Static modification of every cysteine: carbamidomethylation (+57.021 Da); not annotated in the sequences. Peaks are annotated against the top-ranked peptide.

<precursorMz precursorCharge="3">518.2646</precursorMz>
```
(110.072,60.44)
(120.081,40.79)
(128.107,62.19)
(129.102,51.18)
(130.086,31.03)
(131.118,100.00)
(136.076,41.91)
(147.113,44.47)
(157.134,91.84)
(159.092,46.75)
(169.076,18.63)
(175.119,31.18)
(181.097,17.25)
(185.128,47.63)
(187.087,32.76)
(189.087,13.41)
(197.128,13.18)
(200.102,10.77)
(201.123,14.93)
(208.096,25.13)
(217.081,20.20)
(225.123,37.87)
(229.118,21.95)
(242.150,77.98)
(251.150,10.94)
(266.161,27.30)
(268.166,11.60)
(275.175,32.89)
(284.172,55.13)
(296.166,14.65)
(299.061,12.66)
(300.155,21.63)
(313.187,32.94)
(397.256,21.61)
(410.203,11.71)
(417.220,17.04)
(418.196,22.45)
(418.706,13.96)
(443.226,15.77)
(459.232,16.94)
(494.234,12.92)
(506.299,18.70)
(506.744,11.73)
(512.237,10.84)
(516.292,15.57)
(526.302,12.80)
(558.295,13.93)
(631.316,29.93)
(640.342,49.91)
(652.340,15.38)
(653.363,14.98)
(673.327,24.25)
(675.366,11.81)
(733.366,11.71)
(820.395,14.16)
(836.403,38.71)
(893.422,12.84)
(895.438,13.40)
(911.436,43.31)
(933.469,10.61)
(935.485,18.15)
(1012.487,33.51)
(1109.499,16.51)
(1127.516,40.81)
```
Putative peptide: not identified

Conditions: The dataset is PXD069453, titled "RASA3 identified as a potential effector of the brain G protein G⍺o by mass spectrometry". Species: Mus musculus. The sample: material: whole brain lysate immunoprecipitate; treatment: anti-Gαo IP, GTPγS; dose: 100 µM nucleotide; extract: gel plug in-gel tryptic digest. Proteins were subjected to digestion with trypsin. The instrument in this experiment was Q Exactive Plus; ions were fragmented by HCD.